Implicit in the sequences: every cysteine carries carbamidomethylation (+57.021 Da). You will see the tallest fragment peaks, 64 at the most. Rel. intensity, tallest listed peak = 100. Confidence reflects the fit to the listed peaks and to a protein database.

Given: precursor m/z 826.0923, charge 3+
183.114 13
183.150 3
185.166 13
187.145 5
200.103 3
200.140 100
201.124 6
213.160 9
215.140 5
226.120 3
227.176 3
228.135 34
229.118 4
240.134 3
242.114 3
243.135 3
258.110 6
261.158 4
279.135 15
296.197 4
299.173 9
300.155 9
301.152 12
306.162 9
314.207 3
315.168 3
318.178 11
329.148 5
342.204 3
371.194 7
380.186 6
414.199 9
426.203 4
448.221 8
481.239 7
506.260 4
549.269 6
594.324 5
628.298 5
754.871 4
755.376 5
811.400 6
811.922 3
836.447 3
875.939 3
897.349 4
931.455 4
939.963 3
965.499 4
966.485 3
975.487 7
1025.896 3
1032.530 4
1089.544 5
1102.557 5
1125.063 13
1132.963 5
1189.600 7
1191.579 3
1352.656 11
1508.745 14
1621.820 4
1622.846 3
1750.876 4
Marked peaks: 261.158 -> y2 +NK, 318.178 -> y3 +G, 481.239 -> y4 +Y, 594.324 -> y5 +L, 836.447 -> y7 +LE, 965.499 -> y8 +E, 1102.557 -> y9 +H, 1189.600 -> y10 +S, 1352.656 -> y11 +Y, 1508.745 -> y13 +GV, 754.871 -> y13²⁺, 1621.820 -> y14 +I, 1750.876 -> y15 +E, 875.939 -> y15²⁺, 939.963 -> y16²⁺ +Q, 975.487 -> y17²⁺ +A, 1089.544 -> y19²⁺ +DL, 1125.063 -> y20²⁺ +A, 228.135 -> b2 +NI, 299.173 -> b3 +A, 414.199 -> b4 +D, 301.152 -> y3-NH3, 931.455 -> y16-NH3²⁺, 966.485 -> y17-H2O²⁺, 200.140 -> a2, 200.103 -> internal AQ, 201.124 -> internal DL-CO, 215.140 -> internal EI-CO, 229.118 -> internal DL, 243.135 -> internal EI, 258.110 -> internal QE, 300.155 -> internal IAD, 329.148 -> internal AQE, 371.194 -> internal QEI, 448.221 -> internal LYGN, 755.376 -> y13²⁺ 13C
Call: NIADLAQEIGVYSHELELYGNK - confident
Molecular formula: C110H170N28O37
Calculated monoisotopic mass: 2475.2282 Da
Error: +10.9 ppm
Matched intensity: 70%
Protein match: C-1-tetrahydrofolate synthase, cytoplasmic (NEMVEDRAFT_v1g158170, A7RG51)
Organism: Nematostella vectensis
Neutral mass: 2475.255 Da
Order taken from the database: N1-I2, G10-V11, L16-E17, N21-K22

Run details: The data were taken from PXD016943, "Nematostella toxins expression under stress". Origin (species): Nematostella vectensis. The sample: material: whole polyps (3 females pooled); strain: North Carolina population; treatment: control (20 °C, normal conditions). The peptides result from digestion with trypsin. Instrument = Q Exactive; fragmentation = HCD.